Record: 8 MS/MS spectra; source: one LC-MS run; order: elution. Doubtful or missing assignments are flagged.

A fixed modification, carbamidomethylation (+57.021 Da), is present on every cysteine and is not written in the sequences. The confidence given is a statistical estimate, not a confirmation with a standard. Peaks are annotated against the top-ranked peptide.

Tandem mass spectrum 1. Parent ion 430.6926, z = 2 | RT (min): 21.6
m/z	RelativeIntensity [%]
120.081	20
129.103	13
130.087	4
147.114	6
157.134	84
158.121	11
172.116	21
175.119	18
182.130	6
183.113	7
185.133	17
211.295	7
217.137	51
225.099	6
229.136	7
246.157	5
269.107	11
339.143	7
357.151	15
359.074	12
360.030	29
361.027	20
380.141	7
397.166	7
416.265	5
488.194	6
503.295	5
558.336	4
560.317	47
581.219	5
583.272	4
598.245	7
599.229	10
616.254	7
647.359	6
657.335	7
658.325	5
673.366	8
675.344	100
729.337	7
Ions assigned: 357.151 y3, 488.194 y4, 616.254 y5, 729.337 y6, 339.143 y3-H2O, 598.245 y5-H2O, 599.229 y5-NH3, 217.137 a2
Potential peptides:
* MLQMHSN (strong, 85%)
Matched intensity: 18%

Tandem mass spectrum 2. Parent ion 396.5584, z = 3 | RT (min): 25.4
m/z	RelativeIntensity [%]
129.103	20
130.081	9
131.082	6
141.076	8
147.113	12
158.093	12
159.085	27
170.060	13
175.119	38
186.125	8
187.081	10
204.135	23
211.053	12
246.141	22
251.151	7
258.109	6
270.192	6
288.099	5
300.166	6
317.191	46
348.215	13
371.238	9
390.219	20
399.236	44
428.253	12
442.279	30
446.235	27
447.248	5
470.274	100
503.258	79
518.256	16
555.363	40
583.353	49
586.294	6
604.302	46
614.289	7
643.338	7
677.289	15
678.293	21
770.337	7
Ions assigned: 175.119 y1, 317.191 y3, 446.235 y4, 503.258 y5, 604.302 y6, 270.192 b2, 399.236 b3, 470.274 b4, 583.353 b5, 158.093 y1-NH3, 300.166 y3-NH3, 586.294 y6-H2O, 371.238 a3, 442.279 a4, 555.363 a5, 390.219 p-H2O^3+, 258.109 internal GEA
Potential peptides:
* RLEALTGEAAR picked at isotope +1 (very strong, 99%)
Matched intensity: 67%

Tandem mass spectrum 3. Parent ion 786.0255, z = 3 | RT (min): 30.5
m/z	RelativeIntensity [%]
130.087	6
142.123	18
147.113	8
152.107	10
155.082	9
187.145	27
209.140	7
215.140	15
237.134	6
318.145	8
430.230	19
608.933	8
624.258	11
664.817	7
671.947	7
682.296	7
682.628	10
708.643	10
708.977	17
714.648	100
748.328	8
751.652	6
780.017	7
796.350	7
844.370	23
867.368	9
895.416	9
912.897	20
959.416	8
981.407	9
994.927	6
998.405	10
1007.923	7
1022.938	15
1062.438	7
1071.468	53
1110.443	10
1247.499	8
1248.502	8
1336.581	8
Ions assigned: 147.113 y1, 430.230 y4, 748.328 y7, 959.416 y9, 1110.443 y10, 1247.499 y11, 624.258 y11^2+, 844.370 y15^2+, 912.897 y16^2+, 1022.938 y18^2+, 682.296 y18^3+, 1071.468 y19^2+, 714.648 y19^3+, 215.140 b2, 130.087 y1-NH3, 796.350 b14-NH3^2+, 187.145 a2, 780.017 p-H2O^3+, 155.082 internal PG, 209.140 internal HV-CO, 237.134 internal HV, 318.145 internal PGY, 682.628 y18^3+ iso1, 1248.502 y11 iso1
Potential peptides:
* LTPGYHGFHVHENPSCAPGEK and a sodium ion in place of a proton (+21.982 Da), position not fixed by the fragments (strong, 90%)

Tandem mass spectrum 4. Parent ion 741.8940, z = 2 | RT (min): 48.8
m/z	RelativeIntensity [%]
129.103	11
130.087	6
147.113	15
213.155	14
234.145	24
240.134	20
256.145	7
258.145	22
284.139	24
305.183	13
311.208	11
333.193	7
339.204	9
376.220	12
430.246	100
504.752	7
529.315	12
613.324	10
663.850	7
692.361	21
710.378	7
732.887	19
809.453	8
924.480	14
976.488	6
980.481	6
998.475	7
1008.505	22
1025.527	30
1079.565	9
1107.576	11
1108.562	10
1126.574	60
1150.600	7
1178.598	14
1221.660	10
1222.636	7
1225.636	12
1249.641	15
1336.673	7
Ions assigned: nothing assigned
Potential peptides: no confident match

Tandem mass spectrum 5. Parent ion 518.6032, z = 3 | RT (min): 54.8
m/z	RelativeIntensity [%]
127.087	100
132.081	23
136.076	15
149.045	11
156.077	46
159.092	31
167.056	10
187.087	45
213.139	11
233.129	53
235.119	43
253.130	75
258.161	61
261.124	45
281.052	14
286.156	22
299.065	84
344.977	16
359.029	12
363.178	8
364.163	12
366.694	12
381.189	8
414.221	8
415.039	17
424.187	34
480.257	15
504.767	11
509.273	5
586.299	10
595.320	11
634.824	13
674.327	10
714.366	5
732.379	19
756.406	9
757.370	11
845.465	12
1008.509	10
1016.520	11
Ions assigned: 156.077 y1, 253.130 y2, 381.189 y3, 595.320 y5, 732.379 y6, 366.694 y6^2+, 845.465 y7, 504.767 y8^2+, 586.299 y9^2+, 634.824 y10^2+, 286.156 b2, 235.119 y2-H2O, 363.178 y3-H2O, 364.163 y3-NH3, 714.366 y6-H2O, 258.161 a2, 424.187 internal PYY, 480.257 internal HTIQ, 674.327 internal PYYLH, 136.076 imm Y, 159.092 imm W
Potential peptides:
* VWPYYLHTIQPH (very strong, 99%)
Matched intensity: 49%

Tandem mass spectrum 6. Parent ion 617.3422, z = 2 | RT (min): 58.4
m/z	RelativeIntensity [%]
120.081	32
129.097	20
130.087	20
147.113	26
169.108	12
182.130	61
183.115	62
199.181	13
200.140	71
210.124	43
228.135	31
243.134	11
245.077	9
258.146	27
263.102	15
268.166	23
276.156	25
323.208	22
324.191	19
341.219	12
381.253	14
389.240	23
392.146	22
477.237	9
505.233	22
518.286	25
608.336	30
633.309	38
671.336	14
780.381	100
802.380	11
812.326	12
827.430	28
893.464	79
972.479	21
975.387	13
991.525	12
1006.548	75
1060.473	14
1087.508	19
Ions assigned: 147.113 y1, 276.156 y2, 389.240 y3, 518.286 y4, 633.309 y5, 780.381 y6, 893.464 y7, 1006.548 y8, 228.135 b2, 341.219 b3, 130.087 y1-NH3, 258.146 y2-H2O, 210.124 b2-H2O, 323.208 b3-H2O, 324.191 b3-NH3, 827.430 b7-H2O, 200.140 a2, 608.336 p-H2O^2+, 243.134 internal EI, 245.077 internal DE, 263.102 internal FD, 392.146 internal FDE, 505.233 internal LFDE, 120.081 imm F
Potential peptides:
* QVILFDEIEK (very strong, 99%)
Matched intensity: 71%

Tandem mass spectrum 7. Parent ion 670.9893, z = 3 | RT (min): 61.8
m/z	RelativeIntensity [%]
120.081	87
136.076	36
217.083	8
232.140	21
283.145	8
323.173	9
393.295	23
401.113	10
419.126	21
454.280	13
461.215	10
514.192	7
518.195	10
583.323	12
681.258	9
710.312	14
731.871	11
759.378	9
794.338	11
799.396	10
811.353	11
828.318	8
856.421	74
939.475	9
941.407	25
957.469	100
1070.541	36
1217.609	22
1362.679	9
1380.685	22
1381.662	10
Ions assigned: 454.280 y4, 583.323 y5, 799.396 y7, 856.421 y8, 957.469 y9, 1070.541 y10, 1217.609 y11, 1380.685 y12, 794.338 b7, 941.407 b8, 1362.679 y12-H2O, 731.871 y13-NH3^2+, 514.192 b5-H2O, 217.083 internal TD, 419.126 internal N[+0.9840]GMD, 120.081 imm F, 136.076 imm Y
Potential peptides:
* LN[+0.9840]GMDVYFLTGTDEHGIK (strong, 90%)
Matched intensity: 76%

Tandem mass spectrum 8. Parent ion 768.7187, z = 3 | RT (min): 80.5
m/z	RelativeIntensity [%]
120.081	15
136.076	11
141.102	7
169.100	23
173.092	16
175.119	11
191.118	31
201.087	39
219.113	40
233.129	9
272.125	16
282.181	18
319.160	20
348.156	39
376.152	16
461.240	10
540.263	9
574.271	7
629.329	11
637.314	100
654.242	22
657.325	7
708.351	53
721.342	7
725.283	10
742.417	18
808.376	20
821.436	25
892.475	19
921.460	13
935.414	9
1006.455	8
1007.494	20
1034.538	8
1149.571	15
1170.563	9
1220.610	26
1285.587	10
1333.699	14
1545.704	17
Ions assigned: 175.119 y1, 540.263 y4, 637.314 y5, 319.160 y5^2+, 708.351 y6, 821.436 y7, 892.475 y8, 1007.494 y9, 1170.563 y10, 1285.587 y11, 219.113 b2, 348.156 b3, 461.240 b4, 629.329 b6, 742.417 b7, 191.118 a2, 282.181 internal LPA, 120.081 imm F, 136.076 imm Y
Potential peptides:
* AFELPALP[+15.9949]YDYDALAPFMSR picked at isotope +1 (weak, 55%)

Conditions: Origin (species): Brucella abortus. Sample details: strain: 104-M; material: cells. Proteins were digested with trypsin. Acquisition instrument: Q Exactive.